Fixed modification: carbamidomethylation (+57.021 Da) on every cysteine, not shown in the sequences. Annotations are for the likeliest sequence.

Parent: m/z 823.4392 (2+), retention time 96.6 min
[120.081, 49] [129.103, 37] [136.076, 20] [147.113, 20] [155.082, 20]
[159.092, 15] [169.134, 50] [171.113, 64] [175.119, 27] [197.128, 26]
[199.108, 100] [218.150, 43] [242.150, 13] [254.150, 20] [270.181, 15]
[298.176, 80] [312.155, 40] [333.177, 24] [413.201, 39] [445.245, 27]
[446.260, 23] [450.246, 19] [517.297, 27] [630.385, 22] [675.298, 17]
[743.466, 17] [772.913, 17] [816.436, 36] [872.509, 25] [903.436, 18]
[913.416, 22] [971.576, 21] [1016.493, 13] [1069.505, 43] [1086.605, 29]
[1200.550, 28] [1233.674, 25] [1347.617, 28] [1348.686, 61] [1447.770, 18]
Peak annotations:
- y(1) +K, 147.113
- y(2) +A, 218.150
- y(3) +D, 333.177
- y(4) +L, 446.260
- y(5) +A, 517.297
- y(6) +L, 630.385
- y(7) +I, 743.466
- y(8) +E, 872.509
- y(9) +V, 971.576
- y(10) +D, 1086.605
- y(11) +F, 1233.674
- y(13) +VD, 1447.770
- y(14)(2+) +P, 772.913
- b(2) +TP, 199.108
- b(3) +V, 298.176
- b(4) +D, 413.201
- b(6) +FD, 675.298
- b(9) +VEI, 1016.493
- y(1)-H2O, 129.103
- a(2), 171.113
- a(3), 270.181
- int. PV-CO, 169.134
- int. PV, 197.128
- int. PVD, 312.155
- F immonium, 120.081
Top candidate: TPVDFDVEILALDAK - very high, 99%
PTMs: none | Bonds covered: 14 of 14 | Species: Myxococcus xanthus | Order not shown by the fragments: none

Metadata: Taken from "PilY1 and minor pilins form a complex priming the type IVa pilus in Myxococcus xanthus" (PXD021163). Organism: Myxococcus xanthus DK 1622. Experimental condition: strain: DK1622 derivative. Cleaved with trypsin. The data come from Q Exactive.